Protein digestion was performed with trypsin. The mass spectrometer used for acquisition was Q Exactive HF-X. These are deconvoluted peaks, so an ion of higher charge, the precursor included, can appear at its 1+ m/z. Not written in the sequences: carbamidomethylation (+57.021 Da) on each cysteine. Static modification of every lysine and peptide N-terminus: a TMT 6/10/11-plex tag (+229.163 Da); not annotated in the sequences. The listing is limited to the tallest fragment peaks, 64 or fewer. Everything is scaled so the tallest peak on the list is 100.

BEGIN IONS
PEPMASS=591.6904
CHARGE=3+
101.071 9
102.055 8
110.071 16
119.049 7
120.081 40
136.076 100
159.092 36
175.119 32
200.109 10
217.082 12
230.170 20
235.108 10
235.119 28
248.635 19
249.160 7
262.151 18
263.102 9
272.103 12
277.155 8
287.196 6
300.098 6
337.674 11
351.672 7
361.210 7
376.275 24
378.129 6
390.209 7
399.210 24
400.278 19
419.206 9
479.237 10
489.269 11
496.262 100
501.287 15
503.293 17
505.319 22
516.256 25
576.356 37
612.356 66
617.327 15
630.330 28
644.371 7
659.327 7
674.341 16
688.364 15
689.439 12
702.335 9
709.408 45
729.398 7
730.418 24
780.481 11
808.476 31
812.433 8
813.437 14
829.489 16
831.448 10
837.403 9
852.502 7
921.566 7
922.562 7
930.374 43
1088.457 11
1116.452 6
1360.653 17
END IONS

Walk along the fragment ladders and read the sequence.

Taking the precursor at m/z 591.6904 with its charge of 3+, we get a neutral mass of 1772.049 Da.

y ladder, starting at 19.018 for water plus a proton, read from the C-terminus:
y1 376.275: +357.257 = K(+229.16)
y2 505.319: +129.044 = E
y3 576.356: +71.037 = A
y4 689.439: +113.083 = L/I
y5 852.502: +163.063 = Y
From the final y ion to the whole peptide (MH+): 920.55 = a gap of unknown composition

The b series is read from the N-terminus and starts from a proton (1.007):
b2 400.278: +399.271 = perhaps A + V, or G + L/I, after taking off the terminal +229.16 (order unknown)
b4 612.356: +212.078 = perhaps D + P (order unknown)
b5 709.408: +97.052 = P
b6 808.476: +99.068 = V
b7 921.566: +113.090 = L/I

These steps get as far as [gap 399.271][gap 212.078]PVLYLAEK, leaving the gaps open. L is written for L/I.

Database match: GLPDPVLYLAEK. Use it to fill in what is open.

- (+229.16)-GL: calculated 399.268, observed 399.271
- PD: calculated 212.080, observed 212.078
Peptide mass: 1772.049 Da (calculated).

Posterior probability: 99%
Marked peaks: 376.28 y1, 505.32 y2, 576.36 y3, 689.44 y4, 852.50 y5, 400.28 b2, 612.36 b4, 709.41 b5, 808.48 b6, 921.57 b7, 780.48 a6, 102.06 immonium E, 136.08 immonium Y, 230.17 cleaved tag, 922.56 b7 isotope